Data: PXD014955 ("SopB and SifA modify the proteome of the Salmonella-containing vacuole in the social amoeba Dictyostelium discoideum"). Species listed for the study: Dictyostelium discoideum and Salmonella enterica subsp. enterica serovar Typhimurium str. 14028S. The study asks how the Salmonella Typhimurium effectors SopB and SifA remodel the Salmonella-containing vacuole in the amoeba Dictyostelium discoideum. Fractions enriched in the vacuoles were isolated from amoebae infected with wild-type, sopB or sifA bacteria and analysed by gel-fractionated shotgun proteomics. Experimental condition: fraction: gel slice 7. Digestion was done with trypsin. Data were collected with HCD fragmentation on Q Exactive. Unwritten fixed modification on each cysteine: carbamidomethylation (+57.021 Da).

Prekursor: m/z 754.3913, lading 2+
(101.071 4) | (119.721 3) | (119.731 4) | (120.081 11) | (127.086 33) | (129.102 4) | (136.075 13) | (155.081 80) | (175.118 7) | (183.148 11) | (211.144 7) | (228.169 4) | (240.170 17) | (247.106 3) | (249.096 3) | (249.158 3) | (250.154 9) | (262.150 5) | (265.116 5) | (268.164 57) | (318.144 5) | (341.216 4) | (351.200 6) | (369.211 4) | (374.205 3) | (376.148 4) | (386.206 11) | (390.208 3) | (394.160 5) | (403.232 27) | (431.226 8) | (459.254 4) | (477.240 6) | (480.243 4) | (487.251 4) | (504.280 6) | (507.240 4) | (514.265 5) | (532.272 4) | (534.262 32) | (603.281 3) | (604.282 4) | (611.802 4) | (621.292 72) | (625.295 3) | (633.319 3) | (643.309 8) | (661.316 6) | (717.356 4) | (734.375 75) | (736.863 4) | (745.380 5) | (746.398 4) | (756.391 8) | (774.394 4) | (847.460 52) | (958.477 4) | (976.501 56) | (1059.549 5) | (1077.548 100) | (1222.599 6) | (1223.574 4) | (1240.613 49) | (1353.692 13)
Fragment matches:
imm Q 101.071
a2 127.086
imm Y 136.075
b2 155.081
y1 175.118
int. PL-CO 183.148
int. PL 211.144
a3 240.170
int. YT-H2O 247.106
b3-H2O 250.154
y2 262.150
int. YT 265.116
b3 268.164
int. PLY 374.205
int. YTE-H2O 376.148
y3 390.208
int. YTE 394.160
a4 403.232
b4 431.226
y4 477.240
y9-NH3++ 480.243
a5 504.280
int. LYTE 507.240
b5-H2O 514.265
b5 532.272
y5 534.262
y6-H2O 603.281
y11-H2O++ 611.802
y6 621.292
a6 633.319
b6-H2O 643.309
b6 661.316
y7-NH3 717.356
y7 734.375
p-H2O++ 745.380
b7-H2O 756.391
b7 774.394
y8 847.460
y9 976.501
y10 1077.548
y11-H2O 1222.599
y11-NH3 1223.574
y11 1240.613
y12 1353.692
Peptide: GPLYTEILSGSQSR, very high, 99%
Modifications: none | Chemical formula: C65H106N18O23 | Monoisotopic mass: 1506.7678 Da | Precursor error: +0.1 ppm | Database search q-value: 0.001 | Species: Dictyostelium discoideum